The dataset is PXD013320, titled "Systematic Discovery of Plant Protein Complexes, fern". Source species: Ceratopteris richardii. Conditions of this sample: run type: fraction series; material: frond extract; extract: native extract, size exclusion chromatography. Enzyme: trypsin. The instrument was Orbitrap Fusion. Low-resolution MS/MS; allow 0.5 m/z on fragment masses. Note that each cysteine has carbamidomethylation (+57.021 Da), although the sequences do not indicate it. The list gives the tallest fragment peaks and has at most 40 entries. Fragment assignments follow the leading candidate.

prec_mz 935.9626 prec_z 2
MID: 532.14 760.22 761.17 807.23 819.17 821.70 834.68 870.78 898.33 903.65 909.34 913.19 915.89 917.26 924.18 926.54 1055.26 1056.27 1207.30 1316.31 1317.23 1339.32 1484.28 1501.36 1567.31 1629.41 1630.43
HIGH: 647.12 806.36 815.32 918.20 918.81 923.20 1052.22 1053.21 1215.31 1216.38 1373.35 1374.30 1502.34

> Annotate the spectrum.
532.14 y5, 647.12 y6, 760.22 y7, 761.17 y7 M+1, 815.32 y14 2+, 819.17 b7, 923.20 y8, 924.18 y8 M+1, 926.54 precursor-H2O 2+, 1052.22 y9, 1053.21 y9 M+1, 1207.30 b10-NH3, 1215.31 y10, 1216.38 y10 M+1, 1316.31 y11, 1317.23 y11 M+1, 1339.32 b11, 1373.35 y12, 1374.30 y12 M+1, 1484.28 y13-NH3, 1501.36 y13, 1502.34 y13 M+1, 1629.41 y14, 1630.43 y14 M+1

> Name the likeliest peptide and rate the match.
LQQQGTYEYLDNITGK, probability 0.99